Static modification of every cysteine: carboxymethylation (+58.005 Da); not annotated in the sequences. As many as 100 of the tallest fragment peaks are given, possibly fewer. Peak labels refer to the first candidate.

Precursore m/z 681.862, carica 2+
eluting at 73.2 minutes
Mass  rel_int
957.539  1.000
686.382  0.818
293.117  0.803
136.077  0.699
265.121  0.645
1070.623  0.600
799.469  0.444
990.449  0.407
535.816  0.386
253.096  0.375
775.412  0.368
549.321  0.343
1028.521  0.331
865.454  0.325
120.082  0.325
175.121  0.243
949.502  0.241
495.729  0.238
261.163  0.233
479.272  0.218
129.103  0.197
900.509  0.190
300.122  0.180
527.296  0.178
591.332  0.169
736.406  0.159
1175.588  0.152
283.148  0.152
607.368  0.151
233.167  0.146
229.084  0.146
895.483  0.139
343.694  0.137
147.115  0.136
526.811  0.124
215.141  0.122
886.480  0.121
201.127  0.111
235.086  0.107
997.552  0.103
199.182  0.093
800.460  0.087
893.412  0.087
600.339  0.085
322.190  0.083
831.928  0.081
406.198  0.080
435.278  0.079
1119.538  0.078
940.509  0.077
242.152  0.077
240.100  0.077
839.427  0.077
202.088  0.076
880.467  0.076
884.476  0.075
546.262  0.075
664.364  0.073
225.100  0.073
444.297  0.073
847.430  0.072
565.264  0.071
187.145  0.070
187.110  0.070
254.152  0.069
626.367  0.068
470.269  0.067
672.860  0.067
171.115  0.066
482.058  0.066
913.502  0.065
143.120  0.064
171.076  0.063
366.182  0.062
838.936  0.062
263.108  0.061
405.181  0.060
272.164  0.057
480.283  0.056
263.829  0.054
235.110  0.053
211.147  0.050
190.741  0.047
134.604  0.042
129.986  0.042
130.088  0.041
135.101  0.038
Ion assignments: y1 = 175.12, y2 = 322.19, y3 = 435.28, y4 = 549.32, y5 = 686.38, y5++ = 343.69, y6 = 799.47, y7 = 900.51, y8 = 957.54, y8++ = 479.27, y9 = 1070.62, y9++ = 535.82, y10++ = 600.34, b2 = 293.12, b3 = 406.20, y8-NH3 = 940.51, y8-H2O++ = 470.27, y9-H2O++ = 526.81, y9-NH3++ = 527.30, y10-H2O++ = 591.33, b5-H2O = 546.26, a2 = 265.12, parent-H2O++ = 672.86, int(LG-CO) = 143.12, int(LG) = 171.12, int(TI-CO) = 187.15, int(TI) = 215.14, int(LF-CO) = 233.17, int(LGT-H2O) = 254.15, int(LF) = 261.16, int(LGT) = 272.16, Imm-F = 120.08, Imm-Y = 136.08
Best match: YELGTIHNLFR - 0.99
Molecular formula: C63H95N17O17
Cleavages seen: 10 of 10
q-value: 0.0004
Precursor neutral mass: 1361.709 Da

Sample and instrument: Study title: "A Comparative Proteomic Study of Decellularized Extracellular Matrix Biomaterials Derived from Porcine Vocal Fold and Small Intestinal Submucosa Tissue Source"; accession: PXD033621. Sample source (organism): Sus scrofa. Sample details: material: small intestinal submucosa; treatment: decellularized (commercial). Cleaved with trypsin. Spectra were acquired on Orbitrap Fusion.